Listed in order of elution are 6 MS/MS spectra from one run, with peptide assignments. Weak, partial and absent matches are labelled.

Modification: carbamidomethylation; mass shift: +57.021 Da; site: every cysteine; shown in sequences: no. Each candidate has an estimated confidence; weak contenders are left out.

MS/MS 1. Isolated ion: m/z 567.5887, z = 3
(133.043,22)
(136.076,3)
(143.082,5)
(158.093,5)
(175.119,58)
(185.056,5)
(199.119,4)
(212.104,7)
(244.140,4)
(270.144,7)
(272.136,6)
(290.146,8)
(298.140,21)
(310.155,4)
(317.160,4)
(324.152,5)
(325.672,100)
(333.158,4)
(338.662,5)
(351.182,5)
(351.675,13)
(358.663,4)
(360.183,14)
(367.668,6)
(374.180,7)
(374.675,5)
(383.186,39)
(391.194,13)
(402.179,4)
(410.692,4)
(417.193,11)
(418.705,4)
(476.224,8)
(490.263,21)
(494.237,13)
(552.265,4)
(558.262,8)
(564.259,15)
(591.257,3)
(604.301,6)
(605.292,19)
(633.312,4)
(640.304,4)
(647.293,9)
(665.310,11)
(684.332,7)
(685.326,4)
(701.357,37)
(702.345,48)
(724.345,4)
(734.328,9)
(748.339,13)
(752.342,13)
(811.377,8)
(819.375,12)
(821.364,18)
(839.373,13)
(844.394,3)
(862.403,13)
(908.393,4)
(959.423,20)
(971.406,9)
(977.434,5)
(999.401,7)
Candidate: RMEFTSSCPN[+0.9840]VSER (high); RMEFTSSCPNVSER selected as M+1 (very low)
The 1 Da shift has two readings: isotope or deamidation.
Ions assigned for the first candidate:
m/z 175.119: y1
m/z 391.194: y3
m/z 490.263: y4
m/z 605.292: y5
m/z 702.345: y6
m/z 351.675: y6^2+
m/z 417.193: b3
m/z 564.259: b4
m/z 665.310: b5
m/z 333.158: b5^2+
m/z 752.342: b6
m/z 839.373: b7
m/z 999.401: b8
m/z 158.093: y1-17
m/z 684.332: y6-18
m/z 647.293: b5-18
m/z 324.152: b5-18^2+
m/z 734.328: b6-18
m/z 367.668: b6-18^2+
m/z 821.364: b7-18
m/z 724.345: a6
m/z 811.377: a7
m/z 971.406: a8
m/z 133.043: imm. C(cam)

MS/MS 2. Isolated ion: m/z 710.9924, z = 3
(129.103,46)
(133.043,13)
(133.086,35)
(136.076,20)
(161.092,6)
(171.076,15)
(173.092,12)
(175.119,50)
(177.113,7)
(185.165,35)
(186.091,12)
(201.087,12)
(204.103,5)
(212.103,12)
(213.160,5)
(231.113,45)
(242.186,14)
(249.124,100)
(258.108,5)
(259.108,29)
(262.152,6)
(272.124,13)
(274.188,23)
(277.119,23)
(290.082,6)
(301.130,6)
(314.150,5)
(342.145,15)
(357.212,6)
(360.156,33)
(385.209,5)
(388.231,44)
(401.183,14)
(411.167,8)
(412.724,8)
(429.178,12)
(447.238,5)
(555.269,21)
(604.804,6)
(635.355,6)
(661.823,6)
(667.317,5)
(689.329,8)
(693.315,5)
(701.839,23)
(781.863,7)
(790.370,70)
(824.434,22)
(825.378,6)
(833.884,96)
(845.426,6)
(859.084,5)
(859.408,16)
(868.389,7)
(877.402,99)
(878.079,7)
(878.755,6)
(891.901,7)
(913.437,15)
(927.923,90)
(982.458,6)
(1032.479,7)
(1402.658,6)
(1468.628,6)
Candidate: EFTSSCPNVSERSFDNVR (very high)
Ions assigned:
m/z 175.119: y1
m/z 274.188: y2
m/z 388.231: y3
m/z 447.238: y7^2+
m/z 555.269: y9^2+
m/z 604.804: y10^2+
m/z 661.823: y11^2+
m/z 790.370: y13^2+
m/z 833.884: y14^2+
m/z 877.402: y15^2+
m/z 927.923: y16^2+
m/z 277.119: b2
m/z 1402.658: y12-17
m/z 701.839: y12-17^2+
m/z 781.863: y13-17^2+
m/z 825.378: y14-17^2+
m/z 868.389: y15-18^2+
m/z 259.108: b2-18
m/z 360.156: b3-18
m/z 249.124: a2
m/z 212.103: internal-PN
m/z 133.043: imm. C(cam)

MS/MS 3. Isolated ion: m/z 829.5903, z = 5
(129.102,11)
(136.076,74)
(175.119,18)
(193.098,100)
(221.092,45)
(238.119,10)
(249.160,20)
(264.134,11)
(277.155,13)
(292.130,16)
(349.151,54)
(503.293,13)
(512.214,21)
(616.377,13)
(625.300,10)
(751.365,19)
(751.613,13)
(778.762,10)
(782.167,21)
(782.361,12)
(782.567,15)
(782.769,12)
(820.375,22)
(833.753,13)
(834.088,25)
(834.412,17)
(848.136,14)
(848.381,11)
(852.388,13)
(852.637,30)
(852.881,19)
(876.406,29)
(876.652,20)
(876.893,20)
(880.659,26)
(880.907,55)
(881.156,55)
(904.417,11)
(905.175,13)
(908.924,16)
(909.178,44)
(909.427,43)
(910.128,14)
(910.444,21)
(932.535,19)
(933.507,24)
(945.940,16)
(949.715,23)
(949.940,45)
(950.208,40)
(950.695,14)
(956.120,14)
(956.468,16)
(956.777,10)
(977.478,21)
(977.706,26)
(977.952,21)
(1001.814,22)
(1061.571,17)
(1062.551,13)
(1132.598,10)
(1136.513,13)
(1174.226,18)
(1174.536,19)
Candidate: GYQYILECDHHGGDYKHWREWGSHAQTSQ[+0.9840]IQSIR (moderate)
Ions assigned:
m/z 175.119: y1
m/z 503.293: y4
m/z 616.377: y5
m/z 933.507: y8
m/z 1132.598: y10
m/z 833.753: y20^3+
m/z 221.092: b2
m/z 349.151: b3
m/z 512.214: b4
m/z 625.300: b5
m/z 193.098: a2
m/z 136.076: imm. Y
m/z 834.088: y20^3+ isotope

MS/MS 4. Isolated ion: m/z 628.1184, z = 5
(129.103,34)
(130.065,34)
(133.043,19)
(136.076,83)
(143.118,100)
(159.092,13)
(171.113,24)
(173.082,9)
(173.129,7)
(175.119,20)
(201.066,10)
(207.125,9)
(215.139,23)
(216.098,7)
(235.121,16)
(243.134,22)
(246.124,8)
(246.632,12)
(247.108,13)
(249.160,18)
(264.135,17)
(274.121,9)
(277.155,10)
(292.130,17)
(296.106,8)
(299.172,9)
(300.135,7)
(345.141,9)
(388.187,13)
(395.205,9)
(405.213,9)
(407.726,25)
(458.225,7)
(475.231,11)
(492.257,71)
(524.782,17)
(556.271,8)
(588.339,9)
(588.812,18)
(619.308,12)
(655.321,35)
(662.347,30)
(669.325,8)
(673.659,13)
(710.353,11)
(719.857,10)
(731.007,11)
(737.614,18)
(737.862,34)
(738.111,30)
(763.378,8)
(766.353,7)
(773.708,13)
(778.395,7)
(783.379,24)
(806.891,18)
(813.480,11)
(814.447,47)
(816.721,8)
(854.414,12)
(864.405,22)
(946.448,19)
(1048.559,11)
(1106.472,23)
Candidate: GLQYLLEKGDYKDSSDFGAPHPQ[+0.9840]VQSVR selected as M+1 (high)
Ions assigned:
m/z 175.119: y1
m/z 814.447: y7
m/z 407.726: y7^2+
m/z 1048.559: y9
m/z 524.782: y9^2+
m/z 588.812: y11^2+
m/z 662.347: y12^2+
m/z 719.857: y13^2+
m/z 763.378: y14^2+
m/z 806.891: y15^2+
m/z 864.405: y16^2+
m/z 619.308: y17^3+
m/z 673.659: y18^3+
m/z 731.007: y20^3+
m/z 773.708: y21^3+
m/z 816.721: y22^3+
m/z 854.414: y23^3+
m/z 171.113: b2
m/z 299.172: b3
m/z 143.118: a2
m/z 207.125: internal-PH-28
m/z 215.139: internal-LE-28
m/z 216.098: internal-QS
m/z 235.121: internal-PH
m/z 243.134: internal-LE
m/z 249.160: internal-YL-28
m/z 264.135: internal-QY-28
m/z 277.155: internal-YL
m/z 292.130: internal-QY
m/z 405.213: internal-LQY
m/z 136.076: imm. Y

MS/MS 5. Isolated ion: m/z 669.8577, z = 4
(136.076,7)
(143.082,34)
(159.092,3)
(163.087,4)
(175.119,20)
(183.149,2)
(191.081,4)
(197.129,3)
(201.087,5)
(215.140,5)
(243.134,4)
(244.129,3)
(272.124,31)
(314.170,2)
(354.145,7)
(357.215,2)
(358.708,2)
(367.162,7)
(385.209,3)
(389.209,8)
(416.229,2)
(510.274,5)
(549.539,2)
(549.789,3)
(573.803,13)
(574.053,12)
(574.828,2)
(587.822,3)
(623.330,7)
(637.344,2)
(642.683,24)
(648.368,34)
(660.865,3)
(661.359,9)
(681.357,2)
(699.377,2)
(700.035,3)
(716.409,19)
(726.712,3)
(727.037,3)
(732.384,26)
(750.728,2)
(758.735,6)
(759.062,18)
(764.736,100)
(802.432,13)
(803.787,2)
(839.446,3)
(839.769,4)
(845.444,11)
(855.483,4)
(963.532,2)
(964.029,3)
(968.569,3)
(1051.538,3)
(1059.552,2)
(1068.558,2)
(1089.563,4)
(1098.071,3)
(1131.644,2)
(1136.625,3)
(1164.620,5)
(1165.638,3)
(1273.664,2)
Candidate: AAELPPGN[+0.9840]YRLVVFELENFQGRR (low)
Ions assigned:
m/z 175.119: y1
m/z 389.209: y6^2+
m/z 510.274: y8^2+
m/z 642.683: y15^3+
m/z 700.035: y17^3+
m/z 1098.071: y18^2+
m/z 732.384: y18^3+
m/z 764.736: y19^3+
m/z 802.432: y20^3+
m/z 845.444: y21^3+
m/z 143.082: b2
m/z 272.124: b3
m/z 385.209: b4
m/z 1089.563: y18-17^2+
m/z 244.129: a3
m/z 357.215: a4
m/z 201.087: internal-AE
m/z 215.140: internal-EL-28
m/z 243.134: internal-EL
m/z 314.170: internal-AEL
m/z 367.162: internal-PPGN[+0.9840]
m/z 136.076: imm. Y

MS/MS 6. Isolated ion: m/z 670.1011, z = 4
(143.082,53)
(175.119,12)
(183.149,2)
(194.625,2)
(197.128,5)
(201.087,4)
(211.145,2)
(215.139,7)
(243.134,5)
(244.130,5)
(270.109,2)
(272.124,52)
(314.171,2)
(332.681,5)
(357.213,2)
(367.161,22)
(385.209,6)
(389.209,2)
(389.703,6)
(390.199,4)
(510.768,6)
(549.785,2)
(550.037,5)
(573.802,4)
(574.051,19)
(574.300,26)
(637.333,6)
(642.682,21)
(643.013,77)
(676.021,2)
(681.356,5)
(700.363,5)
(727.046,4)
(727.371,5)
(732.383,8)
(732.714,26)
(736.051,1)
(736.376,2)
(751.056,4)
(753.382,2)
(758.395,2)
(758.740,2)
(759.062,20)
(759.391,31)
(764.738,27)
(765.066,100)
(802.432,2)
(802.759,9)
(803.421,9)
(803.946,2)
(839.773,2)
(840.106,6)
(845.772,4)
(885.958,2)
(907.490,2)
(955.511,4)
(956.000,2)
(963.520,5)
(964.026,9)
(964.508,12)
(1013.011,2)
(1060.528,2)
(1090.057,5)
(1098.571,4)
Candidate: AAELPPGN[+0.9840]YRLVVFELENFQ[+0.9840]GRR (low); AAELPPGN[+0.9840]YRLVVFELEN[+0.9840]FQGRR (very low); AAELPPGNYRLVVFELEN[+0.9840]FQ[+0.9840]GRR (very low)
Same sequence; the site is what is uncertain.
Ions assigned for the first candidate:
m/z 175.119: y1
m/z 194.625: y3^2+
m/z 332.681: y5^2+
m/z 389.703: y6^2+
m/z 510.768: y8^2+
m/z 643.013: y15^3+
m/z 681.356: y16^3+
m/z 700.363: y17^3+
m/z 1098.571: y18^2+
m/z 732.714: y18^3+
m/z 765.066: y19^3+
m/z 802.759: y20^3+
m/z 845.772: y21^3+
m/z 143.082: b2
m/z 272.124: b3
m/z 385.209: b4
m/z 955.511: y15-17^2+
m/z 1013.011: y16-17^2+
m/z 1090.057: y18-17^2+
m/z 244.130: a3
m/z 357.213: a4
m/z 183.149: internal-LP-28
m/z 201.087: internal-AE
m/z 211.145: internal-LP
m/z 215.139: internal-EL-28
m/z 243.134: internal-EL
m/z 270.109: internal-PGN[+0.9840]
m/z 314.171: internal-AEL
m/z 367.161: internal-PPGN[+0.9840]

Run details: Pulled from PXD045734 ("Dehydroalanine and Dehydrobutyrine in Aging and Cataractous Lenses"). Organism of origin: Homo sapiens. Sample conditions: material: lens fiber cells; extract: urea-insoluble fraction; lens region: inner nucleus. The enzyme used for digestion was trypsin. The measurements used Q Exactive as the mass spectrometer and HCD for fragmentation.